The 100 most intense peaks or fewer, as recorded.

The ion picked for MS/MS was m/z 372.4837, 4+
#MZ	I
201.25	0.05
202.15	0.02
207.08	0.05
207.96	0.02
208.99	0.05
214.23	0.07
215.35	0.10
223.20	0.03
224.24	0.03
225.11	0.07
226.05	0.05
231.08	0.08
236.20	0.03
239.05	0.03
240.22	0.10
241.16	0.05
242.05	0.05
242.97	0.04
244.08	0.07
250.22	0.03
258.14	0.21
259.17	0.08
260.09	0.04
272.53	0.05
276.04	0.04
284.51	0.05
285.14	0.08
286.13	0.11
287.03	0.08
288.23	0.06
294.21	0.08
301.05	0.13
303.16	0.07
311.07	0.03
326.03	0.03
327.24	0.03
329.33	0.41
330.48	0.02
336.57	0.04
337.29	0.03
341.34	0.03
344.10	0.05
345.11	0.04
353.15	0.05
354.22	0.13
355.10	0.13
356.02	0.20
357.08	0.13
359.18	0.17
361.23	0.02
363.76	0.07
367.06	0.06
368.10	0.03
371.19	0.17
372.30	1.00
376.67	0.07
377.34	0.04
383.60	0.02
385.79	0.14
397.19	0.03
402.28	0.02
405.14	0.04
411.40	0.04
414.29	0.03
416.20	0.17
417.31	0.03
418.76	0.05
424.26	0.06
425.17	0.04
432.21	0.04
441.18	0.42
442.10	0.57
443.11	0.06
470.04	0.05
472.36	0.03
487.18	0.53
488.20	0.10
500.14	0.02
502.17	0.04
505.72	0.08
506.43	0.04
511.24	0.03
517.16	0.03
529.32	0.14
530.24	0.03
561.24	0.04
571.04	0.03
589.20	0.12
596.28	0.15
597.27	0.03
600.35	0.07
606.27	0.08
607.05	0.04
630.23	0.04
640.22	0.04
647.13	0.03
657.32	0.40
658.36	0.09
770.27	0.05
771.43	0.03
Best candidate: KEIAFQIGLALRK - 0.99
Modified residues: none; Formula: C69H119N19O17; Calculated mass: 1485.9031 Da; Error: +1.7 ppm; Share of listed intensity explained: 37%; Bonds covered: 9 of 12; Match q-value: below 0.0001; Observed mass: 1485.906 Da; Order not shown by the fragments: K1-E2, I3-A4, R12-K13
Annotated peaks:
- 303.16: y2
- 416.20: y3
- 487.18: y4
- 600.35: y5
- 657.32: y6
- 329.33: y6 2+
- 770.27: y7
- 385.79: y7 2+
- 258.14: b2
- 442.10: b4
- 589.20: b5
- 359.18: b6 2+
- 285.14: y2-H2O
- 353.15: b3-H2O
- 286.13: y2-NH3 or b5-H2O 2+
- 417.31: y3 isotope
- 443.11: b4 isotope
- 488.20: y4 isotope
- 658.36: y6 isotope
- 771.43: y7 isotope

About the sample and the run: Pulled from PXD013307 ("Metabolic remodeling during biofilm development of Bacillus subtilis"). The sample is from Bacillus subtilis subsp. subtilis NCIB 3610 = ATCC 6051 = DSM 10. Sample conditions: strain: NCIB 3610; material: pellicle biofilm cells; time: 32 h. Protein cleavage by trypsin. For these spectra the fragmentation method was HCD. Fragment masses are of low resolution, good to about 0.5 m/z.